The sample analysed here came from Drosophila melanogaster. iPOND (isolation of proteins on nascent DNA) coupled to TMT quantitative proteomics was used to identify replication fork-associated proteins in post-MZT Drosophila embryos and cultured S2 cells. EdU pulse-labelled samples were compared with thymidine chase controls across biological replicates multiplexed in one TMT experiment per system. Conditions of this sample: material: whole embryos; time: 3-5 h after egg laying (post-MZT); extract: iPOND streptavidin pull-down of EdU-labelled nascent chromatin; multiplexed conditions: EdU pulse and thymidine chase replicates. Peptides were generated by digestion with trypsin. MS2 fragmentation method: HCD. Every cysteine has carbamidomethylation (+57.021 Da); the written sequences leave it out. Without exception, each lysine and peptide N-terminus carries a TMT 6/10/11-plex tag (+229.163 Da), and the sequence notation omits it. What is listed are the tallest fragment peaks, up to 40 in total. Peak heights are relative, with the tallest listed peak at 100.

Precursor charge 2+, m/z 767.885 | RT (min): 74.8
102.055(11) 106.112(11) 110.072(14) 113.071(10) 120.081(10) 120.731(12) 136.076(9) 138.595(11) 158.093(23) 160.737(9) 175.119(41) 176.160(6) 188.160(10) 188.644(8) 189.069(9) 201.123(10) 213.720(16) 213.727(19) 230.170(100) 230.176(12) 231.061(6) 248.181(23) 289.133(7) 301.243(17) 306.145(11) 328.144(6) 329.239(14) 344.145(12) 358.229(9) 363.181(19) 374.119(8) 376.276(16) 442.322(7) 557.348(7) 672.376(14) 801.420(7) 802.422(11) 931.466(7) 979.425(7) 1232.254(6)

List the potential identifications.
- VLDDEEIEGMR, probability 99%

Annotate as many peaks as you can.
- immonium E, 102.06
- y1-NH3, 158.09
- y1, 175.12
- cleaved tag, 230.17
- y2-NH3, 289.13
- a1, 301.24
- b1, 329.24
- int LDD, 344.15
- y3, 363.18
- int DEE, 374.12
- b2, 442.32
- b3, 557.35
- b4, 672.38
- b5, 801.42

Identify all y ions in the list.
y1 and y3.

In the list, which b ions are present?
b1, b2, b3, b4 and b5.

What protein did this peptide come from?
Methionine aminopeptidase (MAP1A, Q9VC48), residues 117 to 127.

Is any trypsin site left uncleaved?
None were missed.